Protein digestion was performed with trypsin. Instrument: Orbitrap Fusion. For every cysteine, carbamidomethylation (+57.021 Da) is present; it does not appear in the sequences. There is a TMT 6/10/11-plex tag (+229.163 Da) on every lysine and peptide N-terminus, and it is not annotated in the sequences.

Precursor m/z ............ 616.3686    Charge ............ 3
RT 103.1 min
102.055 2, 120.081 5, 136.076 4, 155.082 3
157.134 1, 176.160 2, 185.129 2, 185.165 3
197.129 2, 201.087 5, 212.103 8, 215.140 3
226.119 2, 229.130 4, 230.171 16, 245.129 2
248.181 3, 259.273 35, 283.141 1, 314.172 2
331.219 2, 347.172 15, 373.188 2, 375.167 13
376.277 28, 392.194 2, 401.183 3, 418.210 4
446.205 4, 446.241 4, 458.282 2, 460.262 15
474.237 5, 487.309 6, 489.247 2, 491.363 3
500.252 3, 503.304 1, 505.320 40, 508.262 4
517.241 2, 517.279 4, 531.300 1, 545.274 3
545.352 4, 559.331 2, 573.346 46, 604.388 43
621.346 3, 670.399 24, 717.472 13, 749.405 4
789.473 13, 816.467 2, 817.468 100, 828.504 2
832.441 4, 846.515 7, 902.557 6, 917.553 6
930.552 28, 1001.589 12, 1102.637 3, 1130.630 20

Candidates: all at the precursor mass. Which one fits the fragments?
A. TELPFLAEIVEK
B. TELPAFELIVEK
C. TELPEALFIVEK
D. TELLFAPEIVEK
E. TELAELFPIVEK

A; TELPFLAEIVEK. Series b and y, matched ions: 14 for A, 9 for B, 9 for C, 10 for D and 8 for E.

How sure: very high, 99%
Peaks accounted for: 817.468 -> b5, 573.346 -> b3, 604.388 -> y3, 505.320 -> y2, 376.277 -> y1, 930.552 -> b6, 670.399 -> b4, 1130.630 -> b8, 230.171 -> whole tag, 460.262 -> b2, 717.472 -> y4, 789.473 -> a5, 1001.589 -> b7, 846.515 -> y5, 917.553 -> y6, 487.309 -> y2-H2O, 902.557 -> a6, 201.087 -> internal AE, 120.081 -> immonium F, 545.352 -> a3, 1102.637 -> a8, 828.504 -> y5-H2O, 314.172 -> internal LAE, 185.129 -> internal LA, 331.219 -> b1, 102.055 -> immonium E, 245.129 -> internal PF, 157.134 -> internal LA-CO